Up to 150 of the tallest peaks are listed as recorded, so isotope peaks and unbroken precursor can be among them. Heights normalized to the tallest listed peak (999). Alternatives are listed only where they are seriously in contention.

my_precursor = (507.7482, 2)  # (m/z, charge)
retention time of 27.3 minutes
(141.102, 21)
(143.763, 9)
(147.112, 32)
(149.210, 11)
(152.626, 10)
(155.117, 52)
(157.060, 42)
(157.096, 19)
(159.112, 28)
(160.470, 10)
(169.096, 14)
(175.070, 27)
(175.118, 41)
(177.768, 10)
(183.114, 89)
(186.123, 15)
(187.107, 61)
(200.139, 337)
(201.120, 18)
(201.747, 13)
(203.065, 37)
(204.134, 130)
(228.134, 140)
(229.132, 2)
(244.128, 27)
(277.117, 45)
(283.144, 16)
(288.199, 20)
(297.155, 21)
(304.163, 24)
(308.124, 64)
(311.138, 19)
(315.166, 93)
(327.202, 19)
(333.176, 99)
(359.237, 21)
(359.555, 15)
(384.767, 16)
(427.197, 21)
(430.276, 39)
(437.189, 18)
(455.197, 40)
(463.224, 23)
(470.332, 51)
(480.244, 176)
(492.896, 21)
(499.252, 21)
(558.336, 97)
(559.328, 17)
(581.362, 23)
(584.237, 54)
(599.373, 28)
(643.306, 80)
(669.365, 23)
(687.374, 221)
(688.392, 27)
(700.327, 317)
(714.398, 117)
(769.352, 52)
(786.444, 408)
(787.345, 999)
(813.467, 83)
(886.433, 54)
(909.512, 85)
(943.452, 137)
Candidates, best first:
* AGVSGYFEGK, 99%
Mods: none
Molecular formula: C46H67N11O15
Theoretical neutral mass: 1013.4818 Da
Precursor mass error: +0.0 ppm
Matched intensity: 37%
Precursor neutral mass: 1013.482 Da
Residues the ladder does not order: none
Explained peaks: y1 at 147.112 | y2-H2O at 186.123 | y2-NH3 at 187.107 | a3 at 200.139 | y2 at 204.134 | b3 at 228.134 | int(GVS) at 244.128 | b4-H2O at 297.155 | int(SGY) at 308.124 | b4 at 315.166 | y3 at 333.176 | y4 at 480.244 | y5 at 643.306 | y6 at 700.327 | y7-H2O at 769.352 | y8 at 886.433 | y9 at 943.452
Probably co-isolated: NIVEQAAIR, charge 2, m/z 507.29; its peaks: y1 at 175.118 | b3 at 327.202 | y3 at 359.237 | y4 at 430.276 | y5 at 558.336 | y6 at 687.374 | y7 at 786.444

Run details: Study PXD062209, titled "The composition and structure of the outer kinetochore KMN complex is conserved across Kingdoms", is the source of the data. Sample source (organism): Arabidopsis thaliana. Arabidopsis cell cultures expressing GSrhino-tagged baits; GSrhino affinity pull-down, on-bead tryptic digestion; LC-MS/MS on Q Exactive; NSAF-based filtering against a control AP-MS dataset. Conditions of this sample: material: cell suspension culture; extract: GSrhino affinity purification, on-bead digest. Digestion protease: trypsin. The mass spectrometer was Q Exactive.